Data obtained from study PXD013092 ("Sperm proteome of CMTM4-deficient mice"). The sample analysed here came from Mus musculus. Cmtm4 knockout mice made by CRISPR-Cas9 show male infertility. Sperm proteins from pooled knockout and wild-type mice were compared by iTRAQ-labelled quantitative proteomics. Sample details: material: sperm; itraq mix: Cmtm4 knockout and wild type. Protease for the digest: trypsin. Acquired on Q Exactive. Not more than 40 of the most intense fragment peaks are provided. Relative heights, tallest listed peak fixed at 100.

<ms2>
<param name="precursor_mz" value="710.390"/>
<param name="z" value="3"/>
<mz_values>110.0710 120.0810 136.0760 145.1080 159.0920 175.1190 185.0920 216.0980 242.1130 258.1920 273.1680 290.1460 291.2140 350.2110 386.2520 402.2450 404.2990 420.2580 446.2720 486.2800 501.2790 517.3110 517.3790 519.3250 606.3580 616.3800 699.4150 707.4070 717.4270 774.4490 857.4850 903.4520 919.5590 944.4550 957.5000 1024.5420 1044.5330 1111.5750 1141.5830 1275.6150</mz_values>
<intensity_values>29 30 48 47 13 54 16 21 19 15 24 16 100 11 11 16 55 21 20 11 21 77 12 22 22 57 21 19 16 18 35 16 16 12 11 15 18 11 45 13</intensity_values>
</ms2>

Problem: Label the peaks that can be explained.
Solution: 291.2140 = y1; 420.2580 = y2; 519.3250 = y3; 606.3580 = y4; 707.4070 = y5; 957.5000 = y7; 1044.5330 = y8; 1141.5830 = y9; 446.2720 = b3; 517.3110 = b4; 616.3800 = b5; 717.4270 = b6; 402.2450 = y2-H2O; 699.4150 = b6-H2O; 857.4850 = b8-H2O; 185.0920 = PS internal; 136.0760 = Y immonium; 145.1080 = cleaved tag

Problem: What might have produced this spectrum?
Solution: (+144.10)-TSLAVTASIPSSYTSVEK(+144.10) - very high

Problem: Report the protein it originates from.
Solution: Nuclear pore membrane glycoprotein 210 (Nup210, Q9QY81), residues 1663 to 1680.

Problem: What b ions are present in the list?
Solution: b3, b4, b5 and b6.

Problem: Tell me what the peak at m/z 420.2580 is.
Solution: You are looking at y2 at m/z 420.2580, which corresponds to the last 2 residues (EK), charge 1+.